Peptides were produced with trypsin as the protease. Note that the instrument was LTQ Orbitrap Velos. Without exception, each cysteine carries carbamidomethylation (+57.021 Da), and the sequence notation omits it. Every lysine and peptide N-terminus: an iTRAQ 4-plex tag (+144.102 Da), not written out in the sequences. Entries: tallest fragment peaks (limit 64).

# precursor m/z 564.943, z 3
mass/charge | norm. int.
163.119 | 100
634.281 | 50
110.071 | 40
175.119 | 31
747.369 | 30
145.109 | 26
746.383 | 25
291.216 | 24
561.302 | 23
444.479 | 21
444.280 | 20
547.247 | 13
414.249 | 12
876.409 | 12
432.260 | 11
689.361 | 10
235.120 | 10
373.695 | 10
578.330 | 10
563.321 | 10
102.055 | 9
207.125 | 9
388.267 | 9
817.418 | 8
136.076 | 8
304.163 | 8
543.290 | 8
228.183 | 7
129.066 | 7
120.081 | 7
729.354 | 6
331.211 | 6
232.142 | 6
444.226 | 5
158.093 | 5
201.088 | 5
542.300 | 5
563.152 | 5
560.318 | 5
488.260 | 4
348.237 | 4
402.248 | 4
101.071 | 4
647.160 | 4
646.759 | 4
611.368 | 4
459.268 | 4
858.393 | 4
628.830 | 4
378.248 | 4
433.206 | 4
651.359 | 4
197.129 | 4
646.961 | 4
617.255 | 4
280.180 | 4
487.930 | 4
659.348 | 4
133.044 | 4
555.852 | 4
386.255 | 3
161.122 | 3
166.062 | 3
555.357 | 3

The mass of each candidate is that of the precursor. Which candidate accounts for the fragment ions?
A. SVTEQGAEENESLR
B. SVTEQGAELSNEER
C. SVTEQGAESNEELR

Candidate B: SVTEQGAELSNEER. b and y ions matched to peaks: 10 for A, 14 for B and 10 for C.

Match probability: 99%
What each peak is:
101.071,immonium Q
102.055,immonium E
145.109,cleaved tag
158.093,y1-NH3
175.119,y1
232.142,b1
304.163,y2
331.211,b2
414.249,b3-H2O
432.260,b3
433.206,y3
543.290,b4-H2O
547.247,y4
561.302,b4
617.255,y5-NH3
634.281,y5
689.361,b5
729.354,b6-NH3
746.383,b6
747.369,y6
817.418,b7
858.393,y7-H2O
876.409,y7